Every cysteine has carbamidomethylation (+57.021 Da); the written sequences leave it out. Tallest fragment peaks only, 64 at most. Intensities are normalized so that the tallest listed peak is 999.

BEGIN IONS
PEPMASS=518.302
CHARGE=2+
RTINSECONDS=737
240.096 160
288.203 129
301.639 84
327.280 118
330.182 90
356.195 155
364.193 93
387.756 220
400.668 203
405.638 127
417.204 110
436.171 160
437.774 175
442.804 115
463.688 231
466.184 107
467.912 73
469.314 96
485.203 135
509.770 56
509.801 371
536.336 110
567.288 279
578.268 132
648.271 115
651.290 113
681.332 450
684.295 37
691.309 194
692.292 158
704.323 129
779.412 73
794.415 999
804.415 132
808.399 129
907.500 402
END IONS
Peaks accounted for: 567.288 -> y4, 681.332 -> y5 +N, 794.415 -> y6 +I, 907.500 -> y7 +I, 469.314 -> b4, 327.280 -> a3, 356.195 -> internal INQ
Possible identities:
1. KIINQYTR, probability 99%
Modifications: none
Bond coverage: 4 of 7
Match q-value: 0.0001
From protein: Protein translocase subunit SecY (secY, Q57CS8)
Organism: Brucella abortus
Observed mass: 1034.589 Da

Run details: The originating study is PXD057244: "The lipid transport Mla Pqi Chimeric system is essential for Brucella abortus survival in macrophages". Taxon: Brucella abortus. Proteolysis was carried out with trypsin. The instrument used was timsTOF Pro.